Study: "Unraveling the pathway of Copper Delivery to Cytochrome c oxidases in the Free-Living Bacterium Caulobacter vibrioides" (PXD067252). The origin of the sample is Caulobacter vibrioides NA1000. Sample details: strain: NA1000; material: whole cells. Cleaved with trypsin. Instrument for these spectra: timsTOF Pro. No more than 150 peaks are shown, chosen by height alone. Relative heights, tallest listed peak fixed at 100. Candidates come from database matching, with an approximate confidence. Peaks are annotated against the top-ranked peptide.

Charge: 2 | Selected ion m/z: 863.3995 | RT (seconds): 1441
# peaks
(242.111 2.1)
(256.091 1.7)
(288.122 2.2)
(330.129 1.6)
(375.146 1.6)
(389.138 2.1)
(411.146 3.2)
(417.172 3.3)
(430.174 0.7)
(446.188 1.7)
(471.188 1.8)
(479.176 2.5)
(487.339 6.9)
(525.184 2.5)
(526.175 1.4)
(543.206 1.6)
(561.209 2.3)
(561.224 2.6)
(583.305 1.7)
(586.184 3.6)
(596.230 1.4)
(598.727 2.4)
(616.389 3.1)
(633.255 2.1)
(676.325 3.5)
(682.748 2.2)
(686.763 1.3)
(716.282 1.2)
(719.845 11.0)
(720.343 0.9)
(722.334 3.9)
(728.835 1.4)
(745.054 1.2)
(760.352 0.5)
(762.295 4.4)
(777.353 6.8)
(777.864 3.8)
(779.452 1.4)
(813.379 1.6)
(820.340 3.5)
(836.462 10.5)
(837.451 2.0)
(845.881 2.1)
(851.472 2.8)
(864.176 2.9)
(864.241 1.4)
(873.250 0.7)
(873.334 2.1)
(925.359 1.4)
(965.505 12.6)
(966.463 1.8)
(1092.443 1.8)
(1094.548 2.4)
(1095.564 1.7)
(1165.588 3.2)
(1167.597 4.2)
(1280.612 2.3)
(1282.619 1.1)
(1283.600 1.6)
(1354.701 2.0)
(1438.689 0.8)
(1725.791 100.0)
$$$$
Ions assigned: {"1725.791": "precursor", "965.505": "y8", "719.845": "y13 2+", "836.462": "y7", "487.339": "y4", "777.353": "y14 2+", "676.325": "y12 2+", "1165.588": "y10", "616.389": "y5", "479.176": "internal-EEGY", "1094.548": "y9", "1280.612": "y11", "561.209": "b6", "288.122": "b3", "583.305": "y10 2+", "446.188": "b5", "330.129": "internal-AEE", "375.146": "b4", "543.206": "b6-H2O", "779.452": "y6", "720.343": "y13 2+ iso1", "1438.689": "y13"}
Rank 1: TADSAN(+0.98)AEEGYEALKR
Probability correct: 99%
Close rivals: none in contention
PTMs: deamidation on N6
Formula: C71H112N20O30
Intensity explained: 68%
Bond coverage: 11 of 15
Organism: Caulobacter vibrioides
Neutral mass: 1724.784 Da
Order not shown by the fragments: T1-A2, A13-R16